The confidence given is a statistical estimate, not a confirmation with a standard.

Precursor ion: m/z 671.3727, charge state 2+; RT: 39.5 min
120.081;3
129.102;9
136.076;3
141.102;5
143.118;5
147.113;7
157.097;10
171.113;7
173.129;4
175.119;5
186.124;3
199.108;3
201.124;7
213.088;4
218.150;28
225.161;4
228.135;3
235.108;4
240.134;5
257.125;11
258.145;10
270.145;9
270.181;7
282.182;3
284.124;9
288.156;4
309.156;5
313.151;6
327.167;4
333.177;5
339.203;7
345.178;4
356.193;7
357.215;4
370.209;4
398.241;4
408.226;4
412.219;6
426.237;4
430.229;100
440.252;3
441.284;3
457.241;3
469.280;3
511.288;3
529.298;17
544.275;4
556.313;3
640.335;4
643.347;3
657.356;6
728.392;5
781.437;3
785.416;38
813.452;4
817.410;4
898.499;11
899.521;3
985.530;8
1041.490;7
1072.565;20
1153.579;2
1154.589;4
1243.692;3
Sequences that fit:
1. VGLSSLGAQVPDAK: 99%
Modified residues: none; Chemical formula: C58H100N16O20; Error: +0.6 ppm; Intensity explained: 78%; Bonds covered: 12 of 13; Protein match: Dolichyl-diphosphooligosaccharide--protein glycosyltransferase subunit 2 (RPN2, P04844); Taxon: Homo sapiens; Measured neutral mass: 1340.731 Da
Labelled peaks:
129.102 a2
143.118 internal GL-CO
147.113 y1
157.097 b2
171.113 internal GL
201.124 y2-NH3
213.088 internal PD
218.150 y2
228.135 internal QV
240.134 internal GLS-H2O
257.125 internal GAQ
258.145 internal GLS
270.145 internal LSS-H2O
270.181 b3
284.124 internal PDA
288.156 internal LSS
333.177 y3
339.203 b4-H2O
345.178 internal GLSS
356.193 internal GAQV
357.215 b4
370.209 internal LGAQ
412.219 y4-H2O
426.237 b5-H2O
430.229 y4
511.288 y5-H2O
529.298 y5
640.335 y6-NH3
657.356 y6
728.392 y7
785.416 y8
813.452 b9
898.499 y9
985.530 y10
1072.565 y11

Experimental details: The sample comes from Homo sapiens. Sample details: clinical group: histologically normal; time: adult; material: monocytes; extract: basic reversed-phase peptide fractionation; method: basic reversed-phase fractionation, LTQ Orbitrap Elite; fraction: 14. The fragments were produced by HCD.